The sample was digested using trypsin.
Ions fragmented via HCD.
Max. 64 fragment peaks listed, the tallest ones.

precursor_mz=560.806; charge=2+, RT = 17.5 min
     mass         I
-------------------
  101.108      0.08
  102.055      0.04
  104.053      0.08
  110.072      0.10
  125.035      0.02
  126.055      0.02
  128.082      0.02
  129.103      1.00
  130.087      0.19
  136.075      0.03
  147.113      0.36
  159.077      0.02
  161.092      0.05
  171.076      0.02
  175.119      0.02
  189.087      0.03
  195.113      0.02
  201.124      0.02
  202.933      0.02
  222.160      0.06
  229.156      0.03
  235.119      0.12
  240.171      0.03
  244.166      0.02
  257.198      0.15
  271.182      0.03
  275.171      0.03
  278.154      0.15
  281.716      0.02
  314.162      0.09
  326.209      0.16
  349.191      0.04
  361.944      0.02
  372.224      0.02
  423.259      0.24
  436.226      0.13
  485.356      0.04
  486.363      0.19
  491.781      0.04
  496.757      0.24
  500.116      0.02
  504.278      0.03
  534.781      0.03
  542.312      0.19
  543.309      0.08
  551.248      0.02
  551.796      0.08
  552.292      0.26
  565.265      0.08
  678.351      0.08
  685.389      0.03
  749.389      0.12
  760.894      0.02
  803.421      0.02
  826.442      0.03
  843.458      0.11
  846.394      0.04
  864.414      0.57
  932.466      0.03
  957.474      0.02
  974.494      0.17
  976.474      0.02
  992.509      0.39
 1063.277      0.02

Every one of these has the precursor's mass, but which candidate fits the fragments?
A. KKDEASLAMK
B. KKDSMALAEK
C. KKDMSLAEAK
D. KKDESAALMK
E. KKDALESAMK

It's E: KKDALESAMK. Ion types: b and y; matched: 11 for A, 8 for B, 8 for C, 10 for D and 15 for E.

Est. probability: 0.99
Peak labels:
147.113 → y_1
278.154 → y_2
349.191 → y_3
436.226 → y_4
565.265 → y_5
678.351 → y_6
749.389 → y_7
864.414 → y_8
992.509 → y_9
496.757 → y_9++
257.198 → b_2
372.224 → b_3
685.389 → b_6
843.458 → b_8
974.494 → b_9
129.103 → y_1-H2O
130.087 → y_1-NH3
240.171 → b_2-NH3
957.474 → b_9-NH3
101.108 → a_1
551.796 → p-H2O++
552.292 → p-NH3++
159.077 → SA internal
102.055 → imm(E)
104.053 → imm(M)